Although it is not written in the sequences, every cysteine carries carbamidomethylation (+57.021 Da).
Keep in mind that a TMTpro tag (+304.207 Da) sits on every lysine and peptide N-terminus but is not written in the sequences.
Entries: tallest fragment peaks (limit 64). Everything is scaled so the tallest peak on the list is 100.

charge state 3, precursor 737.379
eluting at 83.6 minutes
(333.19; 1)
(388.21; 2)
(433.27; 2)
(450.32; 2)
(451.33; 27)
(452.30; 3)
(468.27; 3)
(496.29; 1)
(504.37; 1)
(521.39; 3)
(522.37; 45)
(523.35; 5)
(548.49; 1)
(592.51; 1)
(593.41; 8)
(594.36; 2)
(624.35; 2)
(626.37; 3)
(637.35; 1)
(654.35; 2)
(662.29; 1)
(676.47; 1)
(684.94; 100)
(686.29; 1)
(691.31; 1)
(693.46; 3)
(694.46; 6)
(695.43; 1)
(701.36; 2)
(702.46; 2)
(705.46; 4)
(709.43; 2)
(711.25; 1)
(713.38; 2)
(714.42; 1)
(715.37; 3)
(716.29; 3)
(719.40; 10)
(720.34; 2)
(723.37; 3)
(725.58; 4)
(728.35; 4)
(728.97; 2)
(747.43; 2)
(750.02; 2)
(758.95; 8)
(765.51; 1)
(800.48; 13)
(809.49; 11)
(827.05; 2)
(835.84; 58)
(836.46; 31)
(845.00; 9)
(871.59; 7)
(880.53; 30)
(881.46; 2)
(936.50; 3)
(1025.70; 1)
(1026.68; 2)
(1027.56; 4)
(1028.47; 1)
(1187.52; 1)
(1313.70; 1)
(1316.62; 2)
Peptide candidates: {"YSASSGGLCEEATAAK": "99%"}
PTMs: only the fixed ones
Elemental formula: C81[13C]14H154N20[15N]4O33S
Bond coverage: 10 of 15
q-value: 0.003
Source protein: Mediator of RNA polymerase II transcription subunit 13 (MED13, Q9UHV7)
Position in protein: 394-409
Taxon: Homo sapiens
Neutral mass: 2209.115 Da
Order not shown by the fragments: S2-A3, S5-L8, C9-E10
Annotation: {"835.84": "b14-H2O++", "522.37": "y2", "880.53": "b15++", "451.33": "y1", "800.48": "b5 or b13-H2O++", "809.49": "b13++", "845.00": "b14++", "758.95": "b12++", "593.41": "y3", "871.59": "b15-H2O++", "694.46": "y4", "523.35": "y2 M+1", "1027.56": "b8", "723.37": "b11++", "452.30": "y1 M+1", "626.37": "b3", "468.27": "b1", "433.27": "y1-H2O", "713.38": "b4", "1316.62": "b10", "695.43": "y4 M+1", "1028.47": "b8 M+1"}

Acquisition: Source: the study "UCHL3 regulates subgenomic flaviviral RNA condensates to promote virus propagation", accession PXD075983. Material from Homo sapiens was analysed. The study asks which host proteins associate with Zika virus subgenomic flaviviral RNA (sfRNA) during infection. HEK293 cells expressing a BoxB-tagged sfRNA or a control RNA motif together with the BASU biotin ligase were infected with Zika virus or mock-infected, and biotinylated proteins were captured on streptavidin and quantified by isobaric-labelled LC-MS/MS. Sample conditions: strain: HEK293; material: streptavidin pulldown of cell lysate; extract: biotinylated proteins (BASU proximity labelling, streptavidin enrichment); mixed conditions: ZIKV sfRNA-BoxB or control RNA motif, Zika virus or mock infection. Protein cleavage by trypsin. Recorded with CID fragmentation (instrument: Q Exactive HF). MS2 resolution: low (0.5 m/z tolerance).